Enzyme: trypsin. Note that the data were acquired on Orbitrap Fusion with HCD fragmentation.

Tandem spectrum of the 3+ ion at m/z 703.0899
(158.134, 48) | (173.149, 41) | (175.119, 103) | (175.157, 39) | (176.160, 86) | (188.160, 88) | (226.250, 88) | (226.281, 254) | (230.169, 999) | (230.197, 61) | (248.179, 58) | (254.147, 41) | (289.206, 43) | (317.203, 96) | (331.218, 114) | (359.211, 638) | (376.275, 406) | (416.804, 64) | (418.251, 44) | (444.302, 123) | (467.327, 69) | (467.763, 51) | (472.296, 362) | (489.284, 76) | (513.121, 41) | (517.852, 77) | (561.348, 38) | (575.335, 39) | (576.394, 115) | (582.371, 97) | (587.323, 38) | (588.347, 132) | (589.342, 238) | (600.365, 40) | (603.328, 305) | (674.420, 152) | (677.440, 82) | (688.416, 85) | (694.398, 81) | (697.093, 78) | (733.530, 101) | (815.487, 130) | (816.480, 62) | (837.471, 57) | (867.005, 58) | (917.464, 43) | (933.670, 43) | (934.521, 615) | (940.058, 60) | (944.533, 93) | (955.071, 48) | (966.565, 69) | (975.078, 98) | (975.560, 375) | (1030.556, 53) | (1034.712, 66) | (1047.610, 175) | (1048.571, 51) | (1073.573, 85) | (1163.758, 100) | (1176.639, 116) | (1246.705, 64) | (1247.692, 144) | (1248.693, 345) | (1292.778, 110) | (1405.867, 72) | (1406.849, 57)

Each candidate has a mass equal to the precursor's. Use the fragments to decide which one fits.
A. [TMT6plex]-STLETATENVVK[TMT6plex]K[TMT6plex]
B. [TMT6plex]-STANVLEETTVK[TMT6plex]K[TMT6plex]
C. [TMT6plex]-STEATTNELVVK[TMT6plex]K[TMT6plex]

B; [TMT6plex]-STANVLEETTVK[TMT6plex]K[TMT6plex].

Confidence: confident, 99%
Peak identities: tag ion 230.169; a1 289.206; b1 317.203; y1 376.275; y3^2+ 416.804; b2 418.251; y4^2+ 467.327; b3 489.284; y5^2+ 517.852; a4 575.335; y6^2+ 582.371; b4 603.328; precursor-H2O^3+ 697.093; y2 733.530; b6 815.487; b7 944.533; y5 1034.712; b8 1073.573; y6 1163.758; y7 1292.778; y8 1405.867